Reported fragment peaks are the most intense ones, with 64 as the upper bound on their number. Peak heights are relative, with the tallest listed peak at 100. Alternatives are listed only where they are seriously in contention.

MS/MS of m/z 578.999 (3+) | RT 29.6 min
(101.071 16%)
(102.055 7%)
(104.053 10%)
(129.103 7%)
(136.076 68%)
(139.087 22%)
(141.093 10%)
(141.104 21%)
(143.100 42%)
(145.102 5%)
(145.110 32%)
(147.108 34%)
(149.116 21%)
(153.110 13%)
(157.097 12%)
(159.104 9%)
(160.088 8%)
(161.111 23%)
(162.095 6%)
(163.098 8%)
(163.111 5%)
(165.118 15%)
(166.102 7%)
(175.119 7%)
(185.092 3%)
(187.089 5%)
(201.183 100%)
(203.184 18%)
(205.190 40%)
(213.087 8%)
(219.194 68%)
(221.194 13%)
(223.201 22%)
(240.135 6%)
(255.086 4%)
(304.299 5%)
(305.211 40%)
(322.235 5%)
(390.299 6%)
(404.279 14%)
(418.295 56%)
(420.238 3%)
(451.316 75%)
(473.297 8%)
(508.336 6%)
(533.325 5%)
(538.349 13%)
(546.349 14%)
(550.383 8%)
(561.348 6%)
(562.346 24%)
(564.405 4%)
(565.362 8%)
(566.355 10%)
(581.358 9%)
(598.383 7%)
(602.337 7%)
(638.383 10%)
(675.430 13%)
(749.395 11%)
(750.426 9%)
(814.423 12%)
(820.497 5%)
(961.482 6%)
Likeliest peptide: [iTRAQ8plex]-IYGISFPDSK[iTRAQ8plex] (confident)
Mods: an iTRAQ 8-plex tag on the N-terminus and an iTRAQ 8-plex tag on K10 | Formula: C67[13C]14H127N17[15N]2O22 | Protein match: threonine--tRNA ligase (A0A3Q1FK68) | Protein's organism: Acanthochromis polyacanthus | Observed mass: 1733.975 Da
Labelled peaks:
451.316 → y1+
136.076 → Imm-Y
418.295 → b1+
305.211 → intact tag
538.349 → y2+
638.383 → b3+
581.358 → b2+
750.426 → y4+
390.299 → a1+

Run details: organism=Acanthochromis polyacanthus. Experimental condition: material: whole brain; time: juvenile, 5 weeks old; extract: protein, tryptic peptides, SCX fractionated; mixed channels: control and elevated CO2 (short-term, long-term, inter-generational) for sensitive and tolerant parental phenotypes. enzyme=trypsin. Instrument | Q Exactive HF.